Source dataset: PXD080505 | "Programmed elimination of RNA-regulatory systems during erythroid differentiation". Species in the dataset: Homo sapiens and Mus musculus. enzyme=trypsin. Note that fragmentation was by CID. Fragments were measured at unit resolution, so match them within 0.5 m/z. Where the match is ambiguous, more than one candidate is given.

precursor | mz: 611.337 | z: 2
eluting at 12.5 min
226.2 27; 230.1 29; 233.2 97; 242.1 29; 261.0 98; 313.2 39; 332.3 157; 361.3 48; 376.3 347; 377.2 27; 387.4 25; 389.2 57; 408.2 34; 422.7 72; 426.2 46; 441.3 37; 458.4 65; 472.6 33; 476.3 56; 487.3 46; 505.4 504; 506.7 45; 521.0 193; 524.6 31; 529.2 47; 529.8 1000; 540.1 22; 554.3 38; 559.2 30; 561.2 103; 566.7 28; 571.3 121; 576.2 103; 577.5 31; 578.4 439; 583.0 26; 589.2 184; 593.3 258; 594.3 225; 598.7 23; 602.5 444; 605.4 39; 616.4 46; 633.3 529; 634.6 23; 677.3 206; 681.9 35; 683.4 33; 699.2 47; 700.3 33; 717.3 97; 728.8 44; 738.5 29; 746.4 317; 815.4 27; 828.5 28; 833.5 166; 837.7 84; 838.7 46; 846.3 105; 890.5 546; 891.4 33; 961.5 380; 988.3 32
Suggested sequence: YPAGSLQEK[TMT6plex]
Confidence: 0.99
PTMs: a TMT 6/10/11-plex tag on K9 | Molecular formula: C52[13C]4H89N12[15N]O17 | Explained intensity: 65% | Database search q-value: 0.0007 | Species: Mus musculus | Residues whose order the peaks leave open: none
Fragment matches:
mz,ion
376.3,y(1) +K[TMT6plex]
505.4,y(2) +E
633.3,y(3) +Q
746.4,y(4) +L
833.5,y(5) +S
890.5,y(6) +G
961.5,y(7) +A
529.8,y(8)^2 +P
261.0,b(2) +YP
332.3,b(3) +A
389.2,b(4) +G
589.2,b(6) +SL
717.3,b(7) +Q
846.3,b(8) +E
487.3,y(2)-18
616.4,y(3)-17
815.4,y(5)-18
571.3,b(6)-18
561.2,a(6)
602.5,p-18^2
377.2,y(1) iso1
891.4,y(6) iso1